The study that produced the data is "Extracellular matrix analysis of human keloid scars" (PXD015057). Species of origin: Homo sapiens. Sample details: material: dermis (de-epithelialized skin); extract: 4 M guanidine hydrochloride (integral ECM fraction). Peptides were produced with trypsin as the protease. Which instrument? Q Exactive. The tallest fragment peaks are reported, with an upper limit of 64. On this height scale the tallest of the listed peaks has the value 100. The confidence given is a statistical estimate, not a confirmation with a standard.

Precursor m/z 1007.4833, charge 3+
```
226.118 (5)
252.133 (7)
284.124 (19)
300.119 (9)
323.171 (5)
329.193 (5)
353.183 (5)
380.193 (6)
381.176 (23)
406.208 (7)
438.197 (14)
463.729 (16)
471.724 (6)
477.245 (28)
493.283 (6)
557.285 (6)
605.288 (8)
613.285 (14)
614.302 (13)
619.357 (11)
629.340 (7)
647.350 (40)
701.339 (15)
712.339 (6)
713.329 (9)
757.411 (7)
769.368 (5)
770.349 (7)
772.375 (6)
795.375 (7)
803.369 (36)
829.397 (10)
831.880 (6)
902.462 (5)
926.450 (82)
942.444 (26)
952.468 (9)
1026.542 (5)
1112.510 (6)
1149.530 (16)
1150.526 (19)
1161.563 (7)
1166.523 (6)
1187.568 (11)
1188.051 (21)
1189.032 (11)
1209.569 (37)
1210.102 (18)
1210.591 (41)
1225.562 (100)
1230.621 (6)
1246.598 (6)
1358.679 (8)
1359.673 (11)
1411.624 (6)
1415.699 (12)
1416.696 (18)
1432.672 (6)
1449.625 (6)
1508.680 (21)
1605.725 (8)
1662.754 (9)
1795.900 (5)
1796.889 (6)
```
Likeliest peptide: GLPGPPGAPGPQGFQGPPGEP(+15.99)GEPGASGPMGPR
Reliability: 0.95
Mods: oxidation on P21
Chemical formula: C132H198N38O42S
Monoisotopic mass: 3019.4247 Da
Mass error: +1.1 ppm
Share of listed intensity explained: 64%
Bond coverage: 16 of 32
Species: Homo sapiens
Neutral mass: 3019.428 Da
Peaks accounted for: 226.118 internal-PQ, 252.133 internal-PGP, 284.124 internal-PGE, 300.119 internal-GEP(+15.99), 323.171 internal-PPGA, 329.193 y3, 380.193 internal-PGPQ, 381.176 internal-PPGE, 406.208 internal-PGPPG, 463.729 y10²⁺, 477.245 internal-PGPPGA, 557.285 y5, 613.285 y13²⁺, 614.302 y6, 619.357 a8, 629.340 b8-H2O, 647.350 b8, 701.339 y7, 772.375 y8, 803.369 y17²⁺, 829.397 y9, 831.880 y18²⁺, 926.450 y10, 1026.542 b12, 1112.510 y12, 1225.562 y13, 1230.621 b14, 1358.679 b15, 1359.673 b15 iso1, 1411.624 y15, 1415.699 b16, 1416.696 b16 iso1, 1508.680 y16, 1605.725 y17, 1662.754 y18